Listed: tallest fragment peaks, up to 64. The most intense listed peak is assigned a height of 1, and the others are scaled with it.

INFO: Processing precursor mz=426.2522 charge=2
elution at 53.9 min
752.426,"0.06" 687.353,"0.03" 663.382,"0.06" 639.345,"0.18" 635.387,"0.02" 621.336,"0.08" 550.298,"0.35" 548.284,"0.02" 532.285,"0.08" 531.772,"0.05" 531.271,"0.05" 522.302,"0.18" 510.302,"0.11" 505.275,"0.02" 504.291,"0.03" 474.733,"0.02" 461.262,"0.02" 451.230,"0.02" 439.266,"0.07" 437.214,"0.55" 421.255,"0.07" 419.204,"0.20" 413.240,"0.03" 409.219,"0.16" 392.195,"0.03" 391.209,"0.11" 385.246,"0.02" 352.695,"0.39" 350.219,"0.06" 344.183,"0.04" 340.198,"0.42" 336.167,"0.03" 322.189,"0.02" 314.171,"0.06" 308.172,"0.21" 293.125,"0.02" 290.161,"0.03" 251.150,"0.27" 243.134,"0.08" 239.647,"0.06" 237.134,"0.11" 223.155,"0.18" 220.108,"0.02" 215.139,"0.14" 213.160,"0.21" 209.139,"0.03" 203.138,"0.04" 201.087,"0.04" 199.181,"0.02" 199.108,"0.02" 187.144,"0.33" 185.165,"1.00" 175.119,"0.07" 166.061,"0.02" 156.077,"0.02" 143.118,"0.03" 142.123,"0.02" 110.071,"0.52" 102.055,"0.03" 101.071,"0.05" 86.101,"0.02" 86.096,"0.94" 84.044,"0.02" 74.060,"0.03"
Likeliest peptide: VLEAVHIA
Confidence: 0.99
Not ruled out: -
Theoretical neutral mass: 850.4913 Da; Error: -1.6 ppm; Bond coverage: 6 of 7; Observed mass: 850.490 Da; Specificity: one end was not made by the enzyme; Order taken from the database: I7-A8
Fragment annotation: immonium E-H2O 84.044, immonium L/I 86.096, immonium E 102.055, immonium H 110.071, a2 185.165, EA internal 201.087, y2 203.138, VH-CO internal 209.139, b2 213.160, LE-CO internal 215.139, HI-CO internal 223.155, VH internal 237.134, LE internal 243.134, HI internal 251.150, AVH internal 308.172, LEA internal 314.171, y3-H2O 322.189, y3 340.198, VHI internal 350.219, a4 385.246, b4 413.240, y4-H2O 421.255, EAVH internal 437.214, y4 439.266, y5 510.302, y6-H2O 621.336, y6 639.345, y7 752.426

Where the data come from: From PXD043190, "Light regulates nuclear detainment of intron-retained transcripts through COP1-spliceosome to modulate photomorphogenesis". Organism(s): Arabidopsis thaliana. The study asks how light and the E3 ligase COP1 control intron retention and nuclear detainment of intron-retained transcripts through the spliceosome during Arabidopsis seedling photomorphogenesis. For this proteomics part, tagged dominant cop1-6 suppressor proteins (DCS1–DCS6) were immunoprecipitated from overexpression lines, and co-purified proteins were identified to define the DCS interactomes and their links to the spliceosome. Sample details: genotype: DCS1 overexpression (YFP tag); treatment: immunoprecipitation bait DCS1 (YFP tag). Digested with trypsin. Acquisition details: instrument Orbitrap Fusion, fragmentation HCD.